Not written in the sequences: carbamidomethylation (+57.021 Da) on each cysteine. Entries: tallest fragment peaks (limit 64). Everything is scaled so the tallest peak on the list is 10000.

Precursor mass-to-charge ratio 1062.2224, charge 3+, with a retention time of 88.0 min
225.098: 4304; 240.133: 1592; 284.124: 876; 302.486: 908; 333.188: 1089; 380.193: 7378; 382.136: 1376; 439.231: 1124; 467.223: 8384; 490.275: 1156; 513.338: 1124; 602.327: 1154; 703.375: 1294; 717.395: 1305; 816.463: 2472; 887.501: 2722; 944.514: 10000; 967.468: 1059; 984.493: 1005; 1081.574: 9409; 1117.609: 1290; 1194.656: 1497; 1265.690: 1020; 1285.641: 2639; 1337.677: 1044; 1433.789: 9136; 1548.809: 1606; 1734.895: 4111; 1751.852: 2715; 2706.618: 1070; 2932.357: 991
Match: LEHSPGAQFGLAEISVDPAALHGAITGLQER
Assignment confidence: 0.90
Formula: C140H222N40O45; Calculated monoisotopic mass: 3183.6313 Da; Explained intensity: 86%; Backbone bonds with an ion: 14 of 30; Neutral mass: 3183.645 Da; Residues the ladder does not order: L1-H3, P5-F9, G10-I14, S15-V16, P18-A19, G27-R31
Assigned peaks: 602.327 is y5; 703.375 is y6; 816.463 is y7; 887.501 is y8; 944.514 is y9; 1081.574 is y10; 1194.656 is y11; 1265.690 is y12; 1433.789 is y14; 717.395 is y14^2; 1548.809 is y15; 1734.895 is y17; 380.193 is b3; 467.223 is b4; 967.468 is b9; 1751.852 is b17; 439.231 is a4; 225.098 is int HS; 240.133 is int PAA; 284.124 is int DPA; 490.275 is int PAALH

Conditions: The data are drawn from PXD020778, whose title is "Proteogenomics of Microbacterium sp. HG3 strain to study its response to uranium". The sample material stems from Microbacterium sp. Digest: trypsin. Measured on Q Exactive HF.